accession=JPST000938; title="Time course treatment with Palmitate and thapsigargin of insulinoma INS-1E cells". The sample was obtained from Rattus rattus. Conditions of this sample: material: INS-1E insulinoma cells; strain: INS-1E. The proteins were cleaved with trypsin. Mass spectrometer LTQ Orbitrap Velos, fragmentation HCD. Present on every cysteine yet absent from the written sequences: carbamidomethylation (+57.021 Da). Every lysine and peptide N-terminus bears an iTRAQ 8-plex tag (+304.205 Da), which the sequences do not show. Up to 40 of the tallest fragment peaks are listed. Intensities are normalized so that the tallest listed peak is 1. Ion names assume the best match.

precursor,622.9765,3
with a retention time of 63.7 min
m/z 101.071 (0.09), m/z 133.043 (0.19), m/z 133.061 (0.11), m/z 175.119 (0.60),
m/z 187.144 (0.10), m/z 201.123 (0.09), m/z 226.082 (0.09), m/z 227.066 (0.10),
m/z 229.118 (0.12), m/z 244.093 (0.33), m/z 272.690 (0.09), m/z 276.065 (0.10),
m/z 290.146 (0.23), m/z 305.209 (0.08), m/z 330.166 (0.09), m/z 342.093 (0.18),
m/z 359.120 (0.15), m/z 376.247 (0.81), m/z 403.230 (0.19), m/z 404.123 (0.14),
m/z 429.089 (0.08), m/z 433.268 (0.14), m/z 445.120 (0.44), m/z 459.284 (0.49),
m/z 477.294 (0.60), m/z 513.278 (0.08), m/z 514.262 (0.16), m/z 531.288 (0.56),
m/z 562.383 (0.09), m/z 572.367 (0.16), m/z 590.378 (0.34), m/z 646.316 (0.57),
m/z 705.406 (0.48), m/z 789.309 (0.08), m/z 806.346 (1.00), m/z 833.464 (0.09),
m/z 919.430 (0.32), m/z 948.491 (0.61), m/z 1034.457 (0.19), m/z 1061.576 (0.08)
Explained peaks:
| m/z | ion |
|---|---|
| 175.12 | y1 |
| 290.15 | y2 |
| 403.23 | y3 |
| 531.29 | y4 |
| 646.32 | y5 |
| 806.35 | y6 |
| 919.43 | y7 |
| 1034.46 | y8 |
| 376.25 | b1 |
| 477.29 | b2 |
| 590.38 | b3 |
| 705.41 | b4 |
| 833.46 | b5 |
| 948.49 | b6 |
| 1061.58 | b7 |
| 513.28 | y4-H2O |
| 514.26 | y4-NH3 |
| 459.28 | b2-H2O |
| 572.37 | b3-H2O |
| 562.38 | a3 |
| 201.12 | internal-LD-CO |
| 229.12 | internal-LD |
| 244.09 | internal-DQ |
| 276.07 | internal-CD |
| 330.17 | internal-TLD |
| 359.12 | internal-DQD |
| 404.12 | internal-CDQ |
| 101.07 | immonium Q |
| 133.04 | immonium C(cam) |
| 305.21 | cleaved tag |
Plausible peptides:
1. ATLDQDLCDQLDR - confident, 99%
Modifications: only the fixed ones
Calculated mass: 1865.9096 Da
Error: -1.0 ppm
Share of listed intensity explained: 86%
Backbone bonds with an ion: 12 of 12
Protein match: Chromatin assembly factor 1 subunit A (Chaf1a, A0ABK0LHP5)
Neutral mass: 1865.908 Da
Order not shown by the fragments: none